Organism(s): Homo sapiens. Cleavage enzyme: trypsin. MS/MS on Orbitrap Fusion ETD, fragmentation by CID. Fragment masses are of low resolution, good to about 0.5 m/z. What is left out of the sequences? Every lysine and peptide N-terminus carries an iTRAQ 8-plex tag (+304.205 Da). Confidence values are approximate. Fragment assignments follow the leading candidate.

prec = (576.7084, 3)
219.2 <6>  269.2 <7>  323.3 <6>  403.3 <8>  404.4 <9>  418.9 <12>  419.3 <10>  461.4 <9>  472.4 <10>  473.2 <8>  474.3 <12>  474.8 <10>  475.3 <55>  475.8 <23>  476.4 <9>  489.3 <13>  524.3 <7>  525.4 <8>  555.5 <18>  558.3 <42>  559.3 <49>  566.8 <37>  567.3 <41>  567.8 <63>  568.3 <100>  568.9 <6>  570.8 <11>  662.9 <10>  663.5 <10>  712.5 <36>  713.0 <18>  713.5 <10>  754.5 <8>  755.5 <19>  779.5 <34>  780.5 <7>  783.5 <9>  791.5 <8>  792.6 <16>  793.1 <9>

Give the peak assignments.
404.4: b(1), 418.9: b(2)(2+), 475.3: b(3)(2+), 524.3: b(4)(2+), 567.8: b(5)(2+), 570.8: precursor-H2O(3+), 662.9: y(7)(2+), 779.5: y(5), 780.5: y(5) M+1

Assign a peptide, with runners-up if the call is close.
VKLPSGSK
Certainty: 95%
Other candidates: n/a

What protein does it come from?
Large ribosomal subunit protein uL2 (RPL8, P62917), residues 148 to 155.

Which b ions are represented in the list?
b1, b2, b3, b4 and b5.

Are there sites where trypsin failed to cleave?
1 found, after K2.